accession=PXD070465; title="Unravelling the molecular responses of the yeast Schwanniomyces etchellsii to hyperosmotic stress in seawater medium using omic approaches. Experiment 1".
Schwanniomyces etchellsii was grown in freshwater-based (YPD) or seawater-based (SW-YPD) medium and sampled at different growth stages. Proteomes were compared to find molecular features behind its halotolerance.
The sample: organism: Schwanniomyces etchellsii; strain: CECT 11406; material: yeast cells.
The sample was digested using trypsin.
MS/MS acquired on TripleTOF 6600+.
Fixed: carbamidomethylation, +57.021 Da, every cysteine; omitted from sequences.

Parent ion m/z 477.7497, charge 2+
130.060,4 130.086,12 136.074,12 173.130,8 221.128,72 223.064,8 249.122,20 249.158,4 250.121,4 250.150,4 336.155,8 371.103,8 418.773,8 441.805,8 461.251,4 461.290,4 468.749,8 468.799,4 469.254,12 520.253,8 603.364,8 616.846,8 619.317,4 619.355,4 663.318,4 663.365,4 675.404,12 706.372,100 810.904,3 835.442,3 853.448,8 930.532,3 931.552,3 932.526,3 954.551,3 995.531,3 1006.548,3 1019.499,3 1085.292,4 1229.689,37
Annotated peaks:
  130.086 y(1)-NH3
  221.128 a(2)
  249.122 b(2)
  336.155 b(3)
  468.749 p-H2O^2
  619.355 y(5)
  706.372 y(6)
  835.442 y(7)-H2O
  853.448 y(7)
Leading candidate: TFSVFEPK
Conf.: probable, 85%
Not ruled out: -
Modified residues: none | Theoretical neutral mass: 953.4858 Da | Share of listed intensity explained: 53% | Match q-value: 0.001 | Neutral mass: 953.485 Da